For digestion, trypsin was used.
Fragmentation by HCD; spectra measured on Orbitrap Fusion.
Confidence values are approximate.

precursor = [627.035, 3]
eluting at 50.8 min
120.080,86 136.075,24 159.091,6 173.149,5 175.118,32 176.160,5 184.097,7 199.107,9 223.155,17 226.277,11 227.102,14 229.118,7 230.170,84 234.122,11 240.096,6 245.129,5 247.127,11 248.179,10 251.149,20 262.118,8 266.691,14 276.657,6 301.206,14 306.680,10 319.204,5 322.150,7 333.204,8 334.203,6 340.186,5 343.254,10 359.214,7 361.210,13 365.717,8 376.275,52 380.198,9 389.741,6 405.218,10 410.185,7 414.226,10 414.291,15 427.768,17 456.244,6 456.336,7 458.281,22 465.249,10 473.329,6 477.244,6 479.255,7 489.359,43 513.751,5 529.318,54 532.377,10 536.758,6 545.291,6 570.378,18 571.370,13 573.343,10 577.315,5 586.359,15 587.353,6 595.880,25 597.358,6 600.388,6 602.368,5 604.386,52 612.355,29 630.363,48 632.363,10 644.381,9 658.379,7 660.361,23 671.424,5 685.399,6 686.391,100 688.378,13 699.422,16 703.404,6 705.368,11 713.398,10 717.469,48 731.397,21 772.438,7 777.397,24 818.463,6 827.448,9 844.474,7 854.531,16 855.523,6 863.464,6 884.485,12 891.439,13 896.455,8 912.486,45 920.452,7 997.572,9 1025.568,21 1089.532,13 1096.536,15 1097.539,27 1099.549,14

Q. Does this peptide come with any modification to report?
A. Modified: yes (a TMT 6/10/11-plex tag on the N-terminus, succinylation on K1 and a TMT 6/10/11-plex tag on K11).

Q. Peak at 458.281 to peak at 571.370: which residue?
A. A difference of 113.089 is observed; it matches leucine or isoleucine (L/I), residue mass 113.084.

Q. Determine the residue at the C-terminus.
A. Lysine (K)

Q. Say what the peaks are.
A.
376.275	y1 +K[TMT6plex]
489.359	y2 +I
604.386	y3 +D
717.469	y4 +L
854.531	y5 +H
427.768	y5++
597.358	y8++ +PEL
458.281	b1 +[TMT6plex]-K[Succinyl]
571.370	b2 +L
686.391	b3 +D
912.486	b5 +PE
1025.568	b6 +L
997.572	a6
340.186	internal PEL
477.244	internal PELH
230.170	whole tag

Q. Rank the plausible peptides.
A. [TMT6plex]-K[Succinyl]LDPELHLDIK[TMT6plex] (strong)

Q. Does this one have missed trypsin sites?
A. No missed cleavages.

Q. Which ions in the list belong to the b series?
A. b1, b2, b3, b5 and b6.

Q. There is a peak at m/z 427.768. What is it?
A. The ion y5++ gives the peak at m/z 427.768; it corresponds to the last 5 residues (HLDIK), charge 2+.